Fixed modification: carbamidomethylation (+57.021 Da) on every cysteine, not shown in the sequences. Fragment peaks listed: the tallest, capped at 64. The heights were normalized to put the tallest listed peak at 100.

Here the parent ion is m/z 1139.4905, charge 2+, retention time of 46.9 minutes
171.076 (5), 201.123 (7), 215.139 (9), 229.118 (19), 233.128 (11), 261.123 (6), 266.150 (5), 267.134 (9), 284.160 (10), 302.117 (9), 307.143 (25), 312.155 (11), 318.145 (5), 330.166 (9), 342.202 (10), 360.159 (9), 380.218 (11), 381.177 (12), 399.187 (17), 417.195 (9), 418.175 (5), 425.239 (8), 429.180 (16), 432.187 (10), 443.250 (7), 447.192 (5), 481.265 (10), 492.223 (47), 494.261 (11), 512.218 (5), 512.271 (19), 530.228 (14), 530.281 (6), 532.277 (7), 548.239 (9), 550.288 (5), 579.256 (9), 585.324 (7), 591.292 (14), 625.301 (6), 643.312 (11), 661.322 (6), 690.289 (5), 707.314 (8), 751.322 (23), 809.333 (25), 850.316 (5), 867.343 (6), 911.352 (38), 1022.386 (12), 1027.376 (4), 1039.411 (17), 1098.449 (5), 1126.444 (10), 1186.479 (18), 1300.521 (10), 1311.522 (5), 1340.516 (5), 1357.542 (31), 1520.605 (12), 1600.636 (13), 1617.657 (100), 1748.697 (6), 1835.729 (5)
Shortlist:
1) LDLTSMPYGNFQCCVGQCK (confidence 99%)
Elemental formula: C95H148N26O31S4; Theoretical neutral mass: 2276.9687 Da; Precursor error: -1.0 ppm; Cleavages seen: 15 of 18; Protein: Lipocalin-like domain-containing protein (CTM62_06575, A0A2D3L7J4); Protein's organism: Prevotella intermedia; Precursor neutral mass: 2276.966 Da; Order not fixed by the main ion series: L1-D2, G16-Q17, C18-K19
Fragment annotation:
* 201.123 = a2
* 215.139 = internal LT
* 229.118 = b2
* 233.128 = internal PY-CO
* 261.123 = internal PY
* 307.143 = y2
* 312.155 = internal DLT-H2O
* 318.145 = internal PYG
* 330.166 = internal DLT
* 342.202 = b3
* 417.195 = internal DLTS
* 418.175 = y3-NH3
* 425.239 = b4-H2O
* 432.187 = internal PYGN
* 443.250 = b4
* 492.223 = y4
* 512.271 = b5-H2O
* 530.281 = b5
* 579.256 = internal PYGNF
* 591.292 = y5
* 643.312 = b6-H2O
* 661.322 = b6
* 707.314 = internal PYGNFQ
* 751.322 = y6
* 809.333 = y13++
* 911.352 = y7
* 1022.386 = y8-NH3
* 1039.411 = y8
* 1186.479 = y9
* 1300.521 = y10
* 1340.516 = y11-NH3
* 1357.542 = y11
* 1520.605 = y12
* 1600.636 = y13-NH3
* 1617.657 = y13
* 1748.697 = y14
* 1835.729 = y15

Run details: The sample comes from Prevotella intermedia ATCC 25611 = DSM 20706. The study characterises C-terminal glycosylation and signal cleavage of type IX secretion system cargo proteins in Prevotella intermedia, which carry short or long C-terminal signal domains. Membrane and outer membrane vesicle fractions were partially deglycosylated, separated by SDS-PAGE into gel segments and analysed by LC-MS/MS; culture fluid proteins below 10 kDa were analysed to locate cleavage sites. Conditions of this sample: strain: ATCC 25611; medium: brain-heart infusion and tryptic soy broth with hemin, vitamin K and cysteine; time: 24 h growth. The proteins underwent trypsin digestion. Fragment spectra were generated by HCD and measured on Orbitrap Fusion Lumos.